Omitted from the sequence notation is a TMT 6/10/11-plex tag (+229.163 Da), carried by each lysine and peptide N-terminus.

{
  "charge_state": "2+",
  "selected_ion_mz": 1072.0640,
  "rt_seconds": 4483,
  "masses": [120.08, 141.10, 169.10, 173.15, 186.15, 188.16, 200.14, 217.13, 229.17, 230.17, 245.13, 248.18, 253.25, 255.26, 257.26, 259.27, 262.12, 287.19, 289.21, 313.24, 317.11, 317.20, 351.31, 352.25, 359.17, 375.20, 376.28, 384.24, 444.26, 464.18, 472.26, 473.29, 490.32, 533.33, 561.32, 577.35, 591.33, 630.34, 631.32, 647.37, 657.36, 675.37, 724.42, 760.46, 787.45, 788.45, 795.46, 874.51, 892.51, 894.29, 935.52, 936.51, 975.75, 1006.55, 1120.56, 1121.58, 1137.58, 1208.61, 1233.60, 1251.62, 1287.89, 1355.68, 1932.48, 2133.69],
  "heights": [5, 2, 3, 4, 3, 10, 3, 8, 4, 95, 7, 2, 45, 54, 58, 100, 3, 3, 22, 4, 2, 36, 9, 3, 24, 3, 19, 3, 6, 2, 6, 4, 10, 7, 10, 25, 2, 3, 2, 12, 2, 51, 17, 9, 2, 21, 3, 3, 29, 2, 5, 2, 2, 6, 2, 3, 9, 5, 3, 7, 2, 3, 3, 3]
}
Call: SPFNIFSN[Deamidated]NPAFSNK (0.99)
Chemical formula: C93[13C]8H149N21[15N]2O28 | Theoretical neutral mass: 2142.1151 Da | Mass error: -0.8 ppm | Explained intensity: 56% | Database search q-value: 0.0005 | Protein: p54 protein (p54, O49927) | Organism: Pisum sativum
Identified fragments: tag ion at 230.17, b4 at 675.37, b1 at 317.20, y6 at 892.51, y3 at 577.35, PFN internal at 359.17, a1 at 289.21, b5 at 788.45, y1 at 376.28, y4 at 724.42, a4 at 647.37, b3 at 561.32, y2 at 490.32, b8 at 1137.58, a5 at 760.46, b9 at 1251.62, a3 at 533.33, y7 at 1006.55, PFNI internal at 472.26, b6 at 935.52, F immonium at 120.08, y9 at 1208.61, y2-NH3 at 473.29, y5 at 795.46, b9-H2O at 1233.60, y10 at 1355.68, FNI internal at 375.20, y8 at 1121.58, y6-H2O at 874.51, SN[Deamidated]N internal at 317.11, b4-H2O at 657.36, FSN[Deamidated]N internal at 464.18

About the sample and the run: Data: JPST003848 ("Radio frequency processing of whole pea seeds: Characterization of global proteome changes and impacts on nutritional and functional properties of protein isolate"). In terms of species, the sample is from Lathyrus oleraceus subsp. oleraceus. The sample: material: seed protein isolate. Digestion enzyme: trypsin. The instrument in this experiment was Q Exactive.